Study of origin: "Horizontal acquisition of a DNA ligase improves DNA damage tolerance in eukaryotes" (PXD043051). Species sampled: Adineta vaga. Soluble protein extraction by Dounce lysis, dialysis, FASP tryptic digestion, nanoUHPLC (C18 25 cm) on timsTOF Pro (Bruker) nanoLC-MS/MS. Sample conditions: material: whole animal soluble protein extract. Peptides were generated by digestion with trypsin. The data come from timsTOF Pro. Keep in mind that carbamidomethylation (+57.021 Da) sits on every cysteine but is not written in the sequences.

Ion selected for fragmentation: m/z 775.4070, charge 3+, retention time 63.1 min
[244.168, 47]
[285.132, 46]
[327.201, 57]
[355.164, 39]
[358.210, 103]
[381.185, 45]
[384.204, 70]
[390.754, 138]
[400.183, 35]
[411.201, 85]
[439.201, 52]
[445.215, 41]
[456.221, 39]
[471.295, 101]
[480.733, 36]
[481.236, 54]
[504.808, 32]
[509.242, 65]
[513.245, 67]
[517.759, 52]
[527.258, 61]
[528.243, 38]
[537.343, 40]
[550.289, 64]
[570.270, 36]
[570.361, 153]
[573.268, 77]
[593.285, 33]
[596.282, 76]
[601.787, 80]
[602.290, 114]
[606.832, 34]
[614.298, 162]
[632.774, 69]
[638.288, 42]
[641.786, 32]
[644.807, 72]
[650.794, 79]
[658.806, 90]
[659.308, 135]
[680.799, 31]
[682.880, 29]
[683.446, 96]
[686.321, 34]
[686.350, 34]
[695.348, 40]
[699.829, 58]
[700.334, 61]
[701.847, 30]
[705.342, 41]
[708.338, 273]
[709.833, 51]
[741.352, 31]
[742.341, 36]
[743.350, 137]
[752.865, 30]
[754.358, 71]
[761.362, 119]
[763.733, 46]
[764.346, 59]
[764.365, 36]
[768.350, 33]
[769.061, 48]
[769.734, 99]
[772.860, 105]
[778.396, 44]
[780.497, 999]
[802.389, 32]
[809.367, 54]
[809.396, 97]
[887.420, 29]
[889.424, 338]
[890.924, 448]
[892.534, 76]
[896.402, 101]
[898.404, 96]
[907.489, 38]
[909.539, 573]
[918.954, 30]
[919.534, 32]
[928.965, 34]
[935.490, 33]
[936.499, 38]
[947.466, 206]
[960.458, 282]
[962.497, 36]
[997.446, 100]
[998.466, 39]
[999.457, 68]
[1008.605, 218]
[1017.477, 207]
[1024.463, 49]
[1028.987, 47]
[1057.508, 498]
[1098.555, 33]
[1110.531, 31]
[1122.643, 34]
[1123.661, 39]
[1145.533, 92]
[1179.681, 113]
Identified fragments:
244.168	y2
358.210	y3
471.295	y4
570.361	y5
683.446	y6
780.497	y7
390.754	y7^2
909.539	y8
1008.605	y9
504.808	y9^2
1122.643	y10
1179.681	y11
682.880	y13^2
285.132	b2
384.204	b3
513.245	b4
614.298	b5
761.362	b6
381.185	b6^2
889.424	b7
445.215	b7^2
960.458	b8
480.733	b8^2
1017.477	b9
509.242	b9^2
1145.533	b10
573.268	b10^2
601.787	b11^2
658.806	b12^2
708.338	b13^2
772.860	b14^2
962.497	y18-NH3^2
596.282	b5-H2O
743.350	b6-H2O
999.457	b9-H2O
699.829	b13-NH3^2
764.346	b14-NH3^2
918.954	b17-NH3^2
769.734	p-NH3^3
327.201	internal VIN
400.183	internal GNVE
537.343	internal PIVIN
602.290	b11^2+i
659.308	b12^2+i
700.334	b13-NH3^2+i
Likeliest peptide: FHVETFQAGQGNVEPIVINPK
Confidence: high, 99%
Other possibilities: none close
PTMs: none
Share of listed intensity explained: 61%
Bond coverage: 18 of 20
Neutral mass: 2323.199 Da